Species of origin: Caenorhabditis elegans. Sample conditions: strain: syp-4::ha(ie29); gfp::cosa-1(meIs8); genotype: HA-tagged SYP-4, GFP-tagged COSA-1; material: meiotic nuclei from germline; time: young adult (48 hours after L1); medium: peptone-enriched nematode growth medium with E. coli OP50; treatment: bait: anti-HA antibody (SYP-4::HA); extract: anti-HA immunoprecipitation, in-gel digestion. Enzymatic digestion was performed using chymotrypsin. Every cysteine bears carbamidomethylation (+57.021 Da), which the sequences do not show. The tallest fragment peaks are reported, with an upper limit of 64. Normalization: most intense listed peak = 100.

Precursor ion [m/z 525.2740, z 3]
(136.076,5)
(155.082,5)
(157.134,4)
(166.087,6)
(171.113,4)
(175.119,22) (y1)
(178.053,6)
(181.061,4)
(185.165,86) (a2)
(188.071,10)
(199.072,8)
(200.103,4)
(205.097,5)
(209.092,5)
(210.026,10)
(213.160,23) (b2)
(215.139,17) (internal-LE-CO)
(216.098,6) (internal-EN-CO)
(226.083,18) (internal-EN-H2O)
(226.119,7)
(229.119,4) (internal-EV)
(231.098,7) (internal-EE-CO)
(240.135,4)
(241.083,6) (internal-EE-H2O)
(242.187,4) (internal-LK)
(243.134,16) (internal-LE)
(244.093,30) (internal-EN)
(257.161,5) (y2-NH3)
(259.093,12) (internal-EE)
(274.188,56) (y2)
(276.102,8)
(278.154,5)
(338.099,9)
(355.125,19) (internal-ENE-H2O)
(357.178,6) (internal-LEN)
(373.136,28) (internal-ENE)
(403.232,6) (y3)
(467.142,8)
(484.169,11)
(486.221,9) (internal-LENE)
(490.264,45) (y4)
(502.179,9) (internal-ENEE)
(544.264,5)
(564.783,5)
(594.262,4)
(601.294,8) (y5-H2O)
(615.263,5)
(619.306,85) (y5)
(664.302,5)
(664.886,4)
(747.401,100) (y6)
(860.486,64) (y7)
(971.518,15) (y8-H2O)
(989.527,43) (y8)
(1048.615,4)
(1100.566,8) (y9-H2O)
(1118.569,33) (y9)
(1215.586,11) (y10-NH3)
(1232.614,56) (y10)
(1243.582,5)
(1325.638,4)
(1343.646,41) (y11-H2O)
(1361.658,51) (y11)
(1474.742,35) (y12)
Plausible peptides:
1. VLENEELKESEVR - confident
Modified residues: none
Calculated mass: 1572.7995 Da
Mass error: +0.4 ppm
Matched intensity: 85%
Cleavages seen: 12 of 12
From protein: Vitellogenin-2 (vit-2, P05690)
Observed mass: 1572.800 Da
Cleavage: one end was not made by the enzyme